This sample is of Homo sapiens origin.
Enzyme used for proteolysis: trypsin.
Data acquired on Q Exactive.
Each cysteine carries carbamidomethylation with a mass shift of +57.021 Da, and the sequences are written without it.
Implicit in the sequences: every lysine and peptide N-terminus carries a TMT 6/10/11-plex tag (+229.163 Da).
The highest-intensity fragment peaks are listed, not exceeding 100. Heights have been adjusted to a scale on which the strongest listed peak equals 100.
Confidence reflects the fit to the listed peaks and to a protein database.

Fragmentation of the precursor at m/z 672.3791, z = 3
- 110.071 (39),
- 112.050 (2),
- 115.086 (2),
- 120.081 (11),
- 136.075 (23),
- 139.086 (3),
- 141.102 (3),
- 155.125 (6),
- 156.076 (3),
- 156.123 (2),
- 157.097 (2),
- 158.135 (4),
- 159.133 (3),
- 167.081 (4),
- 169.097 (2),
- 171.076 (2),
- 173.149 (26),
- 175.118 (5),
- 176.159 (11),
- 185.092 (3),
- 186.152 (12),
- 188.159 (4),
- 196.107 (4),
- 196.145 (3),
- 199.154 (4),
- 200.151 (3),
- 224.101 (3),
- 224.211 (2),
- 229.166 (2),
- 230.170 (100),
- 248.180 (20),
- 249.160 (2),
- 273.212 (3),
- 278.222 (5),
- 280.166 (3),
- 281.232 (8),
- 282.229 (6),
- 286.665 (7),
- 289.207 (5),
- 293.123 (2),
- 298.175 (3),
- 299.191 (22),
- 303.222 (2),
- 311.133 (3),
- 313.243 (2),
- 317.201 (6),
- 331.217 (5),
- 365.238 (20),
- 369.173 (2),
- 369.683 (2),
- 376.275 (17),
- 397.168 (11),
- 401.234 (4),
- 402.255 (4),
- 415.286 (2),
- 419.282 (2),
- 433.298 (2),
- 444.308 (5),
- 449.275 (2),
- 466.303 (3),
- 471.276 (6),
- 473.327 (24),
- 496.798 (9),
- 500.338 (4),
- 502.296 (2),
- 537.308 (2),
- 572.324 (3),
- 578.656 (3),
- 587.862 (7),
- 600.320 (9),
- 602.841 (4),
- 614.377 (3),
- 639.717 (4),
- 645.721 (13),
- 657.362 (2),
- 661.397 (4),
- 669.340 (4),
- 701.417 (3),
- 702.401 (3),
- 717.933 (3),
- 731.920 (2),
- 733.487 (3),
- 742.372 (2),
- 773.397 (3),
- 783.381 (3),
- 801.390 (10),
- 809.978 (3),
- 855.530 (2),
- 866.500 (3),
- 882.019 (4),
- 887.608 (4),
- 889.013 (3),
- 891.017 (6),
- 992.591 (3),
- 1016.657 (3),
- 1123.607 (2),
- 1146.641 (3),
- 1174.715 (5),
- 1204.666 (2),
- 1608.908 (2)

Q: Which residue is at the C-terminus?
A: K, that is, lysine.

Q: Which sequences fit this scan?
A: {"S(ph)PSLFGTEGKPK": "95%", "SPS(ph)LFGTEGKPK": "5%"}
Positional isomers that this scan does not fully resolve.

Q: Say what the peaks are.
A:
- y1, 376.275
- y2, 473.327
- y4, 887.608
- y4^2, 444.308
- y5, 1016.657
- y7, 1174.715
- y7^2, 587.862
- y8^2, 661.397
- y9^2, 717.933
- y11^2, 809.978
- b1, 397.168
- a1, 369.173
- prec-H3PO4^3, 639.717
- imm(F), 120.081
- tag ion, 230.170

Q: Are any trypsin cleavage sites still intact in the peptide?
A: None present.